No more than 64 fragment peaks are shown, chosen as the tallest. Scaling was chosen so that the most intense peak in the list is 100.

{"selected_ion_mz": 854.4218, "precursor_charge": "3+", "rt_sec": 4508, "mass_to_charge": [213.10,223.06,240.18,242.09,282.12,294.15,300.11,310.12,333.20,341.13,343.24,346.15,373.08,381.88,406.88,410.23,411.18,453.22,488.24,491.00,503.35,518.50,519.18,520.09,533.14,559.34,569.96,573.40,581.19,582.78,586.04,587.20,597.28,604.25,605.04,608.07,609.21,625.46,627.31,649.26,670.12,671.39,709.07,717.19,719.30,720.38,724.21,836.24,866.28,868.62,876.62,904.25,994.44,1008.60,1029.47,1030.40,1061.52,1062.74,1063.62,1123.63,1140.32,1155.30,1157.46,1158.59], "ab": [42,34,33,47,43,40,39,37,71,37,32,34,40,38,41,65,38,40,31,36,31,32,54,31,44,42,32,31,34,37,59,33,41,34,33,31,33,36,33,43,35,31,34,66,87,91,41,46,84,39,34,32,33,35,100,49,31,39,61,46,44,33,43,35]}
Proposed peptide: TIEM[Oxidation]LINYEPALQYFAEWWK, probability 99%
Mods: oxidation on M4 | Molecular formula: C123H173N25O33S | Precursor mass error: +3.4 ppm | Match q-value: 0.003 | From protein: Glucose-6-phosphate isomerase (pgi, P80860) | Protein positions: 266-285
Assignments: 333.20 [y2], 519.18 [y3], 604.25 [b5], 671.39 [y10^2+], 717.19 [b6], 719.30 [y5], 866.28 [y6], 994.44 [b8], 1029.47 [y7], 1030.40 [y7 13C], 1157.46 [y8], 1158.59 [y8 13C]

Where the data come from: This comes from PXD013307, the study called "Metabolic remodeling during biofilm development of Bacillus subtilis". Origin (species): Bacillus subtilis subsp. subtilis NCIB 3610 = ATCC 6051 = DSM 10. Recorded for this sample: strain: NCIB 3610; material: pellicle biofilm cells; time: 28 h. The proteins had been digested by trypsin. MS2 fragmentation method: HCD. Fragment tolerance: 0.5 m/z.